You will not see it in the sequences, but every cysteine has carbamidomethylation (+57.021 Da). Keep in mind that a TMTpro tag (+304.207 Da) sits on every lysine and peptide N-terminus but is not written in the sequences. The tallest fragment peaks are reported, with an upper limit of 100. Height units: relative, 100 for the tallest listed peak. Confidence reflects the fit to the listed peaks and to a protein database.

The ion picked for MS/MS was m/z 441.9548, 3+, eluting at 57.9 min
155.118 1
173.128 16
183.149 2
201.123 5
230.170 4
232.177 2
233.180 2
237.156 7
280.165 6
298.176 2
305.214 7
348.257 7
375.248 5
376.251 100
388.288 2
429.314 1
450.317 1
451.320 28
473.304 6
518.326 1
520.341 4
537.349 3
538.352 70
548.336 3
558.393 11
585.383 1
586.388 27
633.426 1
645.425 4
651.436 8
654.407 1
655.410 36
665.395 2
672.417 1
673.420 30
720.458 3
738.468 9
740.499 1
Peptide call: APISLSK
ID confidence: 75%
Not ruled out: APLSISK, probability 25%
Assignments (top candidate):
  173.128 internal-IS-CO
  201.123 internal-IS
  280.165 internal-PIS-H2O
  298.176 internal-PIS
  305.214 cleaved tag
  348.257 a1+
  376.251 b1+
  451.320 y1+
  473.304 b2+
  520.341 y2-H2O+
  538.352 y2+
  558.393 a3+
  586.388 b3+
  633.426 y3-H2O+
  645.425 a4+
  651.436 y3+
  655.410 b4-H2O+
  673.420 b4+
  720.458 y4-H2O+
  738.468 y4+

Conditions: Source organism: Rattus norvegicus. Conditions of this sample: material: hippocampus; time: aged (70 weeks old at start); tmt mix: ethanol gavage and water gavage rats; fraction: 16. The proteins underwent trypsin digestion. Measurements were performed with Q Exactive HF as the instrument.